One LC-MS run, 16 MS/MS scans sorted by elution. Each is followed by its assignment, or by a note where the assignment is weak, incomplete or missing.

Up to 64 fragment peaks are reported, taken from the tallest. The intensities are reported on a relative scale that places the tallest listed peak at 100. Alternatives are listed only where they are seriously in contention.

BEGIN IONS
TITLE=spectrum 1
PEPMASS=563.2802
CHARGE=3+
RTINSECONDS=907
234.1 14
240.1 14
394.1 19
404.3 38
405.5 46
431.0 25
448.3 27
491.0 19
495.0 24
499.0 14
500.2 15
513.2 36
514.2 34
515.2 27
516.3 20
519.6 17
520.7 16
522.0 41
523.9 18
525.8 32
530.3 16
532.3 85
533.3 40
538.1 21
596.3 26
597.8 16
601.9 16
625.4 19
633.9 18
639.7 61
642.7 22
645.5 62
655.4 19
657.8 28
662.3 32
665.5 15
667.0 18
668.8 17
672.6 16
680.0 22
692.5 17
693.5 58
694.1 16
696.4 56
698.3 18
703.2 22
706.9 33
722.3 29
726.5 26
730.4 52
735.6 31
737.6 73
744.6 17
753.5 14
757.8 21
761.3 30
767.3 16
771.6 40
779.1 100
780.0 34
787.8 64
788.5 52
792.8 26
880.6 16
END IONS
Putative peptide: LS(+27.99)EKHEGSFIQGAEK
Estimated probability: 70%
Alternative assignments: (+27.99)-LSEKHEGSFIQGAEK [15%]; something else [15%]
Same sequence; the site is what is uncertain.
Source protein: Complement component C6 (C6, P13671)
Precursor neutral mass: 1686.819 Da
Peak identities under the best match:
  404.3 y4
  405.5 b7++
  525.8 y14+++
  532.3 y5
  601.9 y11++
  645.5 y6
  706.9 b13++
  730.4 y13++
  771.6 b14++
  787.8 y14++

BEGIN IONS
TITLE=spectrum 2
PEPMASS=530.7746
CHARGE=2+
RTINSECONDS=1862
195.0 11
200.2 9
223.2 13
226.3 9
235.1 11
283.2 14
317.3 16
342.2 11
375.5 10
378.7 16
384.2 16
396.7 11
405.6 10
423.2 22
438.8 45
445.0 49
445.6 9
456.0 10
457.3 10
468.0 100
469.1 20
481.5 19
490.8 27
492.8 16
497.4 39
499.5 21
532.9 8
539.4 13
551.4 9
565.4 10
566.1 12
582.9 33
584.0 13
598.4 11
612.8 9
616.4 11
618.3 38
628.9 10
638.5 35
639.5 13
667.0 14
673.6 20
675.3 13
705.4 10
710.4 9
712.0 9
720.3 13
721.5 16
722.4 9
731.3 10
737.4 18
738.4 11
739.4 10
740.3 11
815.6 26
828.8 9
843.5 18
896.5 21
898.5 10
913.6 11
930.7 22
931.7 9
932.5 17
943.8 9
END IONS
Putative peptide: (+27.99)-HGTVSSFVAK
Estimated probability: 65%
Alternative assignments: HGT(+27.99)VSSFVAK [15%]; something else [20%]
Same sequence; the site is what is uncertain.
Precursor neutral mass: 1059.535 Da
Peak identities under the best match:
  195.0 a2
  200.2 y2-H2O
  223.2 b2
  317.3 y3
  423.2 b4
  551.4 y5
  638.5 y6
  639.5 y6 isotope
  737.4 y7
  843.5 b8
  896.5 b9-H2O

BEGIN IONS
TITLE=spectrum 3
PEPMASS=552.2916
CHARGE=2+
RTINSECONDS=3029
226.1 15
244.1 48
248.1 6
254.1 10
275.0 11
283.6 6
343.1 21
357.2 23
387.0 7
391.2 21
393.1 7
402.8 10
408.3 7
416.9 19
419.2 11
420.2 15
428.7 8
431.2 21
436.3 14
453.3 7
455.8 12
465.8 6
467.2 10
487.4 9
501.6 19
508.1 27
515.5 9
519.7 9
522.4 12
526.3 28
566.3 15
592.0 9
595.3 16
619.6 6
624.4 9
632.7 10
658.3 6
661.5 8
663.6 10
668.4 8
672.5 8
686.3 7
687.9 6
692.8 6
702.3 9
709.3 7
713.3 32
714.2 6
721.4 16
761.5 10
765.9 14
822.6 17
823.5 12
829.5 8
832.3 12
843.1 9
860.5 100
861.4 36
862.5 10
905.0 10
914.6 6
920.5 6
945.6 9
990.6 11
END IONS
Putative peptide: (+27.99)-RPHFFFPK
Estimated probability: 70%
Alternative assignments: something else [30%]
Precursor neutral mass: 1102.569 Da
Peak identities:
  226.1 y2-H2O
  244.1 y2
  254.1 a2
  283.6 b4++
  391.2 y3 or a3
  419.2 b3
  566.3 b4
  668.4 y5-NH3
  713.3 b5
  714.2 b5 isotope
  860.5 b6
  861.4 b6 isotope

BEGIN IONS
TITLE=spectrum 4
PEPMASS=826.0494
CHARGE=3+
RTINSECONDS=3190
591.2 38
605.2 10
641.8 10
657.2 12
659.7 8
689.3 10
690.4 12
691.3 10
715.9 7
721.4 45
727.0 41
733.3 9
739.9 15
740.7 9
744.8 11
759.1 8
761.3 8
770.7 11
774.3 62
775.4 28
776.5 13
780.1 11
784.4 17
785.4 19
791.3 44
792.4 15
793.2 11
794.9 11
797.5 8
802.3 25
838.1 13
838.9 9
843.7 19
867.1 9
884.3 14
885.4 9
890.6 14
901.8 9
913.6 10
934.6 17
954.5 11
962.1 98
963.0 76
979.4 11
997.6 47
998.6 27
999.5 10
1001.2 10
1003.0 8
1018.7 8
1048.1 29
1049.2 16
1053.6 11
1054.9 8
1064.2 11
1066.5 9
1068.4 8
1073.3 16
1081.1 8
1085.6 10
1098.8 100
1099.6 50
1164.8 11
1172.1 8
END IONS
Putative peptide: (+27.99)-RQEC(+57.02)SIPVC(+57.02)GQDQVTVAM(+15.99)TPR
Estimated probability: 80%
Alternative assignments: RQEC(+57.02)S(+27.99)IPVC(+57.02)GQDQVTVAM(+15.99)TPR [5%]
Same sequence; the site is what is uncertain.
Source protein: Prothrombin (F2, P00734)
Precursor neutral mass: 2475.126 Da
Peak identities under the best match:
  591.2 y5
  659.7 y12++
  689.3 b5
  690.4 y6
  739.9 y13++
  784.4 b6-H2O
  791.3 y7
  792.4 y7 isotope
  802.3 b6
  838.1 y15++
  843.7 b14++
  890.6 y8

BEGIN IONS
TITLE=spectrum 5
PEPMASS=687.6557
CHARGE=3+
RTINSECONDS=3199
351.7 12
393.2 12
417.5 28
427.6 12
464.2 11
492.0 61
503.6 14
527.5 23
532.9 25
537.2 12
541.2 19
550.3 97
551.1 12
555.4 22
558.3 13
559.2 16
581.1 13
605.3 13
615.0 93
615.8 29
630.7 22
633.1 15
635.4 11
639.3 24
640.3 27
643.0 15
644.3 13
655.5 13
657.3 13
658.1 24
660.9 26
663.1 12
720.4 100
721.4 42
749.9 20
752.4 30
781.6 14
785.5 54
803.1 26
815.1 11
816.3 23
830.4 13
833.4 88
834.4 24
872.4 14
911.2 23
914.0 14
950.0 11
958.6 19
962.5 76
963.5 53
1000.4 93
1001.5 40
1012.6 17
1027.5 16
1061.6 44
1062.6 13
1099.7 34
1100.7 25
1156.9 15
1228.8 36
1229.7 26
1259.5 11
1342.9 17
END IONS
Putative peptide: (+27.99)-IHSGSFQSQVELSNDQEK
Estimated probability: 25%
Alternative assignments: something else [75%]
Precursor neutral mass: 2059.945 Da
Peak identities:
  393.2 b7++
  417.5 y7++
  492.0 b9-H2O++
  550.3 b10++
  615.0 b11++
  657.3 b6
  720.4 y6
  721.4 y6 isotope
  785.5 b7
  833.4 y7
  834.4 y7 isotope
  872.4 b8
  962.5 y8
  963.5 y8 isotope
  1000.4 b9
  1001.5 b9 isotope
  1061.6 y9
  1062.6 y9 isotope
  1099.7 b10
  1100.7 b10 isotope
  1228.8 b11
  1229.7 b11 isotope

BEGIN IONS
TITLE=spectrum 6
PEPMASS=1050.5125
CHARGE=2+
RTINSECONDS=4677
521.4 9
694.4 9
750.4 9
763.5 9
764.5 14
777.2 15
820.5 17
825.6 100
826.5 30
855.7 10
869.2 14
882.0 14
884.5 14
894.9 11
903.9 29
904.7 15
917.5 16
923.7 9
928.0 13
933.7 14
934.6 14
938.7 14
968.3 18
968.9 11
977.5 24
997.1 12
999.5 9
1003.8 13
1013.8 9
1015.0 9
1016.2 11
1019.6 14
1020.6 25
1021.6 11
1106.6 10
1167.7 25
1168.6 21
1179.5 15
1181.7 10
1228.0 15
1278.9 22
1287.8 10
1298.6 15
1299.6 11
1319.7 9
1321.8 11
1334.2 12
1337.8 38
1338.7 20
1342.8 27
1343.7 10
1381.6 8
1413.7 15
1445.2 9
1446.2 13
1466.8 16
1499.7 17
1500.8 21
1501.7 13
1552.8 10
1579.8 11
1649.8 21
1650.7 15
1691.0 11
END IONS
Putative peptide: (+27.99)-NHLQLEGLFFTNGEHTSK
Estimated probability: 80%
Alternative assignments: something else [20%]
Precursor neutral mass: 2099.010 Da
Peak identities:
  521.4 b4
  763.5 b6
  820.5 b7
  933.7 b8
  1020.6 y9
  1021.6 y9 isotope
  1167.7 y10
  1168.6 y10 isotope
  1319.7 y12-H2O
  1337.8 y12
  1338.7 y12 isotope
  1466.8 y13
  1499.7 b13
  1579.8 y14

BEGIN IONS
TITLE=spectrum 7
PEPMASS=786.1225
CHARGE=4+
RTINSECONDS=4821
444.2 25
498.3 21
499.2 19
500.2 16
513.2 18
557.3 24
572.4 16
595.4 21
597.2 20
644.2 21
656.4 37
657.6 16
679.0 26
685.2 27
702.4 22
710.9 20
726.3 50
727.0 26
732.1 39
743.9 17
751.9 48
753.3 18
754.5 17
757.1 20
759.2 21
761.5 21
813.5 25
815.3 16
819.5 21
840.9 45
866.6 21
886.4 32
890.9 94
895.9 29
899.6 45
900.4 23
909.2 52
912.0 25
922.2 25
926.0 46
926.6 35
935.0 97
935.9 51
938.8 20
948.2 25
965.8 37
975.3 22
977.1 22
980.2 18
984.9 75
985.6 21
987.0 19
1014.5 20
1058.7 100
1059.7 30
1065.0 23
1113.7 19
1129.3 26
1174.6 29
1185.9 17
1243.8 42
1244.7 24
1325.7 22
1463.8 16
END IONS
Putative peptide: QGYQLIE(-18.01)GNQVLHSFTAVC(+57.02)QDDGTWHR
Estimated probability: 65%
Alternative assignments: QGYQLIEGNQVLHSFT(-18.01)AVC(+57.02)QDDGTWHR [5%]; something else [30%]
Same sequence; the site is what is uncertain.
Precursor neutral mass: 3140.461 Da
Peak identities under the best match:
  498.3 y3
  572.4 b5-H2O
  644.2 y16+++
  656.4 y5
  657.6 y5 isotope
  732.1 b13++
  886.4 y7
  899.6 b16++
  909.2 y15++
  935.0 b17++
  965.8 y16++
  984.9 b18++
  985.6 b9
  1014.5 y8
  1065.0 b19++
  1113.7 b10
  1174.6 y9
  1243.8 b22++
  1325.7 b12

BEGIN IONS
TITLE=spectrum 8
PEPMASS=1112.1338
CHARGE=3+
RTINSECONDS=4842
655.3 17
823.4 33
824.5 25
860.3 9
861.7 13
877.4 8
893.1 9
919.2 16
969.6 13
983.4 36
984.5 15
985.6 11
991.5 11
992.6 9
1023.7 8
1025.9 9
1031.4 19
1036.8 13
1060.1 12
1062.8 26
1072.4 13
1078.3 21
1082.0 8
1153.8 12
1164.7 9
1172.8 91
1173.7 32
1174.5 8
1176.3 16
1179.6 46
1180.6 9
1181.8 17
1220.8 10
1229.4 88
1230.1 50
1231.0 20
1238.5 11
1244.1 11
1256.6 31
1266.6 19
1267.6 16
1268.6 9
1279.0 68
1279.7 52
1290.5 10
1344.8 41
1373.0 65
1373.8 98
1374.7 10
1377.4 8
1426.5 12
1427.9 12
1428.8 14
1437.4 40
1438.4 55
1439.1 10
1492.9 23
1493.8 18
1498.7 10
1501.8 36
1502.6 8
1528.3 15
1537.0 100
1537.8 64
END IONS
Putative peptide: TC(+57.02)AQ(+0.98)EGMVLYGWTDHSAC(+57.02)SPVC(+57.02)PAGMEYR
Estimated probability: 15%
Alternative assignments: TC(+57.02)AQEGMVLYGWTDHSAC(+57.02)SPVC(+57.02)PAGMEYR via the M+1 peak [10%]; something else [75%]
Precursor neutral mass: 3333.380 Da
Peak identities under the best match:
  655.3 y5
  823.4 y7
  860.3 b8-H2O
  861.7 y15++
  919.2 y16++
  969.6 y17++
  983.4 y8
  984.5 y8 isotope
  991.5 b9
  1062.8 y18++
  1172.8 y20++
  1179.6 y10
  1180.6 y10 isotope
  1229.4 y21++
  1256.6 b22++
  1266.6 y11
  1267.6 y11 isotope
  1279.0 y22++
  1373.0 y24++
  1426.5 y12
  1437.4 y25++
  1498.7 b13
  1501.8 y26++
  1537.0 y27++

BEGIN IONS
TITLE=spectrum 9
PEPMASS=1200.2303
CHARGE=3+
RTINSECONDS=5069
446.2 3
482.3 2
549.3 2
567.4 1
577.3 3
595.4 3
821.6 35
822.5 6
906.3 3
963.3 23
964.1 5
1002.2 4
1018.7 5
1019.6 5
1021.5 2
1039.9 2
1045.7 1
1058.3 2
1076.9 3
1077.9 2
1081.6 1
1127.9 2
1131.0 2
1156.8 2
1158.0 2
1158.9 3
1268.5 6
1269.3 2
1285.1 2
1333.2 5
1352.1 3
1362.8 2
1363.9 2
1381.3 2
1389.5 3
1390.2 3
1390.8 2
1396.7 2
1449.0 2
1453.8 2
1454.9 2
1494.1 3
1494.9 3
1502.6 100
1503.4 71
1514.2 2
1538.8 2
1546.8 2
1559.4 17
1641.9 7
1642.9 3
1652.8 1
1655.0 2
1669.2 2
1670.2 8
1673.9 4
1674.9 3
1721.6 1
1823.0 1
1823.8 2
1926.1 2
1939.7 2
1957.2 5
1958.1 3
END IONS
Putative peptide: TC(+57.02)GYIPELEYGYVQ(+0.98)PSVPPYQHGVSVEVNC(+57.02)R
Estimated probability: 30%
Alternative assignments: TC(+57.02)GYIPELEYGYVQPSVPPYQ(+0.98)HGVSVEVNC(+57.02)R [25%]; TC(+57.02)GYIPELEYGYVQPSVPPYQHGVSVEVNC(+57.02)R via the M+1 peak [10%]; something else [35%]
Precursor neutral mass: 3597.669 Da
Peak identities under the best match:
  482.3 b4
  595.4 b5
  821.6 b7 or y14++
  963.3 y17++
  1018.7 y18-H2O++
  1019.6 y9
  1158.9 y20++
  1333.2 y23++
  1502.6 y26++
  1559.4 y27++
  1641.9 y14
  1642.9 y14 isotope
  1674.9 b14

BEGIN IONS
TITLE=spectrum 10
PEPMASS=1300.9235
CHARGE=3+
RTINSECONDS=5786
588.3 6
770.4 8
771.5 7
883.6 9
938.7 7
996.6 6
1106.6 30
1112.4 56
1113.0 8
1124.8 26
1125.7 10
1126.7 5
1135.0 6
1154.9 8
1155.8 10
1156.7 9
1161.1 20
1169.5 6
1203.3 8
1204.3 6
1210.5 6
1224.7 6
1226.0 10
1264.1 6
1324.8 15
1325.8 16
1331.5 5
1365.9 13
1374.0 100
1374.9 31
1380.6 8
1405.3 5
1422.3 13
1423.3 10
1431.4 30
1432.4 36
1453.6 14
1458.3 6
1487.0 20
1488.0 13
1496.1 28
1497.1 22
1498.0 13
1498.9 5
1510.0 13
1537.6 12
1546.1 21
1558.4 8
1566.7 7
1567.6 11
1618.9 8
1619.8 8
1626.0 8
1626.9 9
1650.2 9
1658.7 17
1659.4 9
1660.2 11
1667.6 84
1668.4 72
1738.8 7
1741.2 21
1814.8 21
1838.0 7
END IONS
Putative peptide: LC(+57.02)FFPFVEN(+0.98)GHSESSGQTHLEGDTVQIIC(+57.02)NTGYR
Estimated probability: 65%
Alternative assignments: LC(+57.02)FFPFVENGHSESSGQ(+0.98)THLEGDTVQIIC(+57.02)NTGYR [20%]; something else [15%]
Same sequence; the site is what is uncertain.
Precursor neutral mass: 3899.749 Da
Peak identities under the best match:
  770.4 y6
  883.6 y7
  938.7 y16++
  996.6 y8
  1124.8 y9
  1125.7 y9 isotope
  1155.8 b9
  1156.7 b9 isotope
  1161.1 y31+++
  1203.3 b21++
  1324.8 y11
  1325.8 y11 isotope
  1374.0 y25++
  1422.3 y26-H2O++
  1431.4 y26++
  1453.6 b26++
  1487.0 y27-H2O++
  1496.1 y27++
  1510.0 b27++
  1566.7 b28++
  1618.9 y29++
  1626.0 y14
  1626.9 y14 isotope
  1667.6 y30++
  1738.8 y15
  1741.2 y31++
  1814.8 y32++

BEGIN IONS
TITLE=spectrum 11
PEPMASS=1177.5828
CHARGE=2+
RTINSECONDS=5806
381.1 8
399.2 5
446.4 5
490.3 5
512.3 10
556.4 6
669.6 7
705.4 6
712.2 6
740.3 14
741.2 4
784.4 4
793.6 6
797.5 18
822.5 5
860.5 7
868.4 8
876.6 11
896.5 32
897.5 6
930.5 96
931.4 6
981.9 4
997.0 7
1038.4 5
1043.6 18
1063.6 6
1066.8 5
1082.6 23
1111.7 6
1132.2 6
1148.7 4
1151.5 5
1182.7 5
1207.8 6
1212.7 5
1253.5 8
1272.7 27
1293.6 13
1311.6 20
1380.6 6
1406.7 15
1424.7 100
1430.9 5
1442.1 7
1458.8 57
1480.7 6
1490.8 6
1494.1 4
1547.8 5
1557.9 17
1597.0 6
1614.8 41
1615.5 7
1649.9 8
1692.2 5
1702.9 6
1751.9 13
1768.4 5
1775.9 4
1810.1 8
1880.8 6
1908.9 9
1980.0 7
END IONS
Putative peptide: (+27.99)-SITC(+57.02)IHGVWTQLPQC(+57.02)VAIDK
Estimated probability: 80%
Alternative assignments: S(+27.99)ITC(+57.02)IHGVWTQLPQC(+57.02)VAIDK [5%]
Same sequence; the site is what is uncertain.
Source protein: Complement factor H (CFH, P08603)
Precursor neutral mass: 2353.151 Da
Peak identities under the best match:
  446.4 y4
  490.3 b4
  705.4 y6
  740.3 b6
  741.2 b6 isotope
  797.5 b7
  868.4 a8
  876.6 y15++
  896.5 b8
  897.5 b8 isotope
  930.5 y8
  931.4 y8 isotope
  1043.6 y9
  1063.6 y18++
  1082.6 b9
  1272.7 y11
  1293.6 b11-H2O
  1311.6 b11
  1406.7 b12-H2O
  1424.7 b12
  1458.8 y12
  1557.9 y13
  1597.0 y14-H2O
  1614.8 y14
  1649.9 b14
  1751.9 y15
  1810.1 b15
  1908.9 b16
  1980.0 b17

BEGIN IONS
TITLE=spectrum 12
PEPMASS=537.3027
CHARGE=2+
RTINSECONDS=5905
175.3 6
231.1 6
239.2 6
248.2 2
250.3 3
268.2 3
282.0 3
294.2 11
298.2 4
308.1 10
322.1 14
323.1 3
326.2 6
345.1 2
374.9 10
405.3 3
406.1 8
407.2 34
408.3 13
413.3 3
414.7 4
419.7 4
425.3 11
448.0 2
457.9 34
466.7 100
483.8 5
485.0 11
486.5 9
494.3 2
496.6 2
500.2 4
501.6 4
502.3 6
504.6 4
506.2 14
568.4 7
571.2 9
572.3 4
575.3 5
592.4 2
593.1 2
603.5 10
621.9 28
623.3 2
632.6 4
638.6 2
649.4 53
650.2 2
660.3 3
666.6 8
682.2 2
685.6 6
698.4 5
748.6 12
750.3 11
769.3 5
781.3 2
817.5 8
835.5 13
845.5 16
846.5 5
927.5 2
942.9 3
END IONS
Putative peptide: (+27.99)-IPSVQINFK
Estimated probability: 90%
Molecular formula: C50H80N12O14
Share of listed intensity explained: 51%
Bonds covered: 7 of 8
Source protein: Apolipoprotein B-100 (APOB, P04114)
Precursor neutral mass: 1072.591 Da
Peak identities:
  239.2 b2
  294.2 y2
  298.2 a3
  308.1 b3-H2O
  326.2 b3
  374.9 y6++
  408.3 y3
  425.3 b4
  457.9 y8-H2O++
  466.7 y8++
  649.4 y5
  650.2 y5 isotope
  666.6 b6
  748.6 y6
  817.5 y7-H2O
  835.5 y7
  927.5 b8

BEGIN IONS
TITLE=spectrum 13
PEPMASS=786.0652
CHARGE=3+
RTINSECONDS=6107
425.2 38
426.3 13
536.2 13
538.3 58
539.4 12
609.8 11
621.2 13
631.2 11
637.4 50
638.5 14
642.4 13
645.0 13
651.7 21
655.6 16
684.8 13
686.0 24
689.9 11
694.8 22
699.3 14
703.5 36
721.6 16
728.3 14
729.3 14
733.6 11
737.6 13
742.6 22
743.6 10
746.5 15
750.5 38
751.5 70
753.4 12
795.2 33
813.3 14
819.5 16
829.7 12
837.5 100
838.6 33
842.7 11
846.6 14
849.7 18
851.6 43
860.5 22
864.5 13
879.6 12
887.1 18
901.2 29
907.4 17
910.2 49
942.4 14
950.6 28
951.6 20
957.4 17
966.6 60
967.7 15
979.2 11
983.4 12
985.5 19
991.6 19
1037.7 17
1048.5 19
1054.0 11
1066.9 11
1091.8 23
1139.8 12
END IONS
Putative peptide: (+27.99)-EFSHLGKEDFTSLSLVLYSR
Estimated probability: 45%
Alternative assignments: EFS(+27.99)HLGKEDFTSLSLVLYSR [25%]; something else [30%]
Same sequence; the site is what is uncertain.
Precursor neutral mass: 2355.174 Da
Peak identities under the best match:
  425.2 y3
  426.3 y3 isotope
  536.2 b9++ or b14+++
  538.3 y4
  539.4 y4 isotope
  609.8 b10++
  637.4 y5
  638.5 y5 isotope
  642.4 b5
  699.3 b6
  750.5 y6
  751.5 b13-H2O++
  819.5 y7-H2O
  829.7 y14++
  837.5 y7
  838.6 y7 isotope
  851.6 b15-H2O++
  860.5 b15++
  910.2 b16++
  950.6 y8
  951.6 y8 isotope
  966.6 b17++
  1037.7 y9

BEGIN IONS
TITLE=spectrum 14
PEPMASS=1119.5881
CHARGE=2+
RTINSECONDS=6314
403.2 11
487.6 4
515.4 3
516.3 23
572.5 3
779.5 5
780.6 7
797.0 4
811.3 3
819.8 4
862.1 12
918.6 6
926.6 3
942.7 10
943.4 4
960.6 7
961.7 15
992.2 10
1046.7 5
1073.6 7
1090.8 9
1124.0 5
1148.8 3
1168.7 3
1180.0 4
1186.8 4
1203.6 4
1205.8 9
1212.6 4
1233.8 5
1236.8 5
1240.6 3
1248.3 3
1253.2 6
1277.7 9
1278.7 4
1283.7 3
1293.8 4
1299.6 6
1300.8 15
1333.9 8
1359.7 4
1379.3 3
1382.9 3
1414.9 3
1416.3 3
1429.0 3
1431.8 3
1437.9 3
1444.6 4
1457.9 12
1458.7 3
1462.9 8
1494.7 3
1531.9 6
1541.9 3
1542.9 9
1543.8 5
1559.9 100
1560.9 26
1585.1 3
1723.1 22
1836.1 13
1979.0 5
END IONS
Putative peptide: (+27.99)-QVFLYPEKDEPTYILNIK
Estimated probability: 90%
Molecular formula: C106H160N22O31
Share of listed intensity explained: 67%
Bonds covered: 11 of 17
Source protein: Apolipoprotein B-100 (APOB, P04114)
Precursor neutral mass: 2237.162 Da
Peak identities:
  403.2 b3
  487.6 y4
  516.3 b4
  780.6 y13++
  862.1 y14++
  918.6 y15++
  961.7 y8
  992.2 y16++
  1073.6 y9-NH3
  1090.8 y9
  1148.8 b9
  1205.8 y10
  1277.7 b10
  1278.7 b10 isotope
  1333.9 y11
  1457.9 b12-H2O
  1462.9 y12
  1541.9 y13-H2O
  1542.9 y13-NH3
  1543.8 y13-NH3 isotope
  1559.9 y13
  1560.9 y13 isotope
  1723.1 y14
  1836.1 y15
  1979.0 b16

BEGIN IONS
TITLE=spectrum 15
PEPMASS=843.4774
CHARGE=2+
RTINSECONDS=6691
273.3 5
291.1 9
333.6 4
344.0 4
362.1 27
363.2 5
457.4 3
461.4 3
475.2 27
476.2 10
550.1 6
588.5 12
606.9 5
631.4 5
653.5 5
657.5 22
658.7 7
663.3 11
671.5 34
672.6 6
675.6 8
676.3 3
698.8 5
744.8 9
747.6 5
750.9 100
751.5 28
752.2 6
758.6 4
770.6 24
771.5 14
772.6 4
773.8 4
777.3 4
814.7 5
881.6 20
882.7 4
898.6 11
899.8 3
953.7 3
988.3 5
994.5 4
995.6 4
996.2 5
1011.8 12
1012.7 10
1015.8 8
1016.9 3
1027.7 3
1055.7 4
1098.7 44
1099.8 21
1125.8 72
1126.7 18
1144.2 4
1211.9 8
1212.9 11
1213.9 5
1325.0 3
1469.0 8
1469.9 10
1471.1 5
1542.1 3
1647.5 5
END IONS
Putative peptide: (+27.99)-DFALLSLQVPLKDAK
Estimated probability: 85%
Alternative assignments: something else [15%]
Molecular formula: C78H128N18O23
Share of listed intensity explained: 53%
Bonds covered: 10 of 14
Precursor neutral mass: 1684.940 Da
Peak identities:
  273.3 b2-H2O
  291.1 b2
  344.0 b3-H2O
  362.1 b3
  363.2 b3 isotope
  457.4 b4-H2O
  461.4 y4
  475.2 b4
  476.2 b4 isotope
  550.1 y10++
  588.5 b5
  653.5 y6-H2O
  657.5 b6-H2O
  663.3 y12++
  671.5 y6
  672.6 y6 isotope
  675.6 b6
  698.8 y13++
  770.6 y7
  771.5 y7 isotope
  881.6 y8-NH3
  882.7 y8-NH3 isotope
  898.6 y8
  899.8 y8 isotope
  994.5 y9-NH3
  1011.8 y9
  1012.7 y9 isotope
  1015.8 b9
  1016.9 b9 isotope
  1098.7 y10
  1099.8 y10 isotope
  1211.9 y11
  1325.0 y12
  1469.0 b13

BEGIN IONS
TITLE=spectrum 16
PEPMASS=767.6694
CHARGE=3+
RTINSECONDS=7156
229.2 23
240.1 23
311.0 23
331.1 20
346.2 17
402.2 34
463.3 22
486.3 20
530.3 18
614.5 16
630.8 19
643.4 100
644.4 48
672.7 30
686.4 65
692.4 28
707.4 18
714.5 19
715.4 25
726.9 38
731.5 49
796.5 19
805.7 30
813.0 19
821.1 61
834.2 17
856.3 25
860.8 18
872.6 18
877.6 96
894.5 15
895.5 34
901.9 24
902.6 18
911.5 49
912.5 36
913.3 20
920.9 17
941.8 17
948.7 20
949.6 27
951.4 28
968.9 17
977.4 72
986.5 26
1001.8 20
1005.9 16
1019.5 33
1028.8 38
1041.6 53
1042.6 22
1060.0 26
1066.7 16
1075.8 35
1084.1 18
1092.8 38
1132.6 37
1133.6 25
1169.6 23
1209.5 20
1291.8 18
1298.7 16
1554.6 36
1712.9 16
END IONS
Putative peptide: (+27.99)-AAC(+57.02)AQLNDFLQEYGTQGC(+57.02)QV
Estimated probability: 85%
Alternative assignments: something else [15%]
Molecular formula: C96H145N27O35S2
Share of listed intensity explained: 46%
Bonds covered: 15 of 19
Precursor neutral mass: 2299.986 Da
Peak identities:
  229.2 y2-NH3
  331.1 b3
  402.2 b4
  463.3 y4
  530.3 b5
  630.8 b11++
  643.4 b6
  644.4 b6 isotope
  686.4 b12-H2O++
  692.4 y6
  796.5 b14-H2O++
  805.7 b14++
  856.3 b15++
  872.6 b8
  894.5 y8-H2O
  895.5 y8-NH3
  912.5 y8
  913.3 y8 isotope
  948.7 b17++
  1019.5 b9
  1028.8 b18++
  1041.6 y9
  1042.6 y9 isotope
  1092.8 b19++
  1132.6 b10
  1133.6 b10 isotope
  1169.6 y10

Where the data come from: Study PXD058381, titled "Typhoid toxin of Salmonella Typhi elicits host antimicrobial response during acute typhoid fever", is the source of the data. Sampled organism(s): Homo sapiens. Plasma proteomics of human participants challenged with wild-type toxigenic or toxin-negative Salmonella Typhi, compared with uninfected baseline samples. The study asks which host proteins are released in response to typhoid toxin during bacteraemia. Conditions of this sample: material: blood plasma, immunodepleted of 14 abundant proteins. Protease used: trypsin. Setup: LTQ Orbitrap Elite, CID. MS2 resolution: low (0.5 m/z tolerance).